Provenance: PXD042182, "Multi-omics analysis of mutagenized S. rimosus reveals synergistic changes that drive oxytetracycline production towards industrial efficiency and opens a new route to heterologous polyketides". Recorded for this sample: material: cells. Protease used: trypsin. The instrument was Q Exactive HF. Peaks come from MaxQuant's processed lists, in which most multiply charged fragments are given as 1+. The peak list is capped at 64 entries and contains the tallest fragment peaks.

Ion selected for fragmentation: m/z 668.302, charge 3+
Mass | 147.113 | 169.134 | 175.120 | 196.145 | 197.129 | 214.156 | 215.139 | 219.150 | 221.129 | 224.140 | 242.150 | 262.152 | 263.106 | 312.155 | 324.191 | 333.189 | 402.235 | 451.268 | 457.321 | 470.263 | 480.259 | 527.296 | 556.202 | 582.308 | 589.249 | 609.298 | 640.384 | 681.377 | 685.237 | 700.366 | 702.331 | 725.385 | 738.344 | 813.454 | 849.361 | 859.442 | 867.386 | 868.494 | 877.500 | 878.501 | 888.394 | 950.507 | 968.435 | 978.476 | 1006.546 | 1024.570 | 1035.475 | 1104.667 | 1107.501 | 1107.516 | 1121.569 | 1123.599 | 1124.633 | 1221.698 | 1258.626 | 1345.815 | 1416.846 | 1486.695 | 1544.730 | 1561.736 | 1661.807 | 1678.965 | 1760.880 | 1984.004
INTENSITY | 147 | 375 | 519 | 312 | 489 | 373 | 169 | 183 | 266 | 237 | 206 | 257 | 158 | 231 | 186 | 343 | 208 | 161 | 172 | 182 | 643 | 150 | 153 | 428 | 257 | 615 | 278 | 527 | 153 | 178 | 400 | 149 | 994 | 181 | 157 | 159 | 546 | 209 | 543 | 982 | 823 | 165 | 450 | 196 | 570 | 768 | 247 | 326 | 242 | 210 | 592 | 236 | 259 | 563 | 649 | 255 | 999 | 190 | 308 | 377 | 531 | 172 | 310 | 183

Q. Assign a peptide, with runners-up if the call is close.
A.
#1 KSEDEIADFTEEEFASR (prob. 99%)

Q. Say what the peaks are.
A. 175.120 = y1 | 262.152 = y2 | 333.189 = y3 | 480.259 = y4 | 589.249 = b5 | 609.298 = y5 | 702.331 = b6 | 738.344 = y6 | 867.386 = y7 | 888.394 = b8 | 968.435 = y8 | 1035.475 = b9

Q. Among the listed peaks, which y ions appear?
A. y1, y2, y3, y4, y5, y6, y7 and y8.

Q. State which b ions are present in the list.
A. b5, b6, b8 and b9.

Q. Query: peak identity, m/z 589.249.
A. The signal at m/z 589.249 corresponds to b5, namely the first 5 residues (KSEDE), charge 1+.

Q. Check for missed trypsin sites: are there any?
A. 1, namely after K1.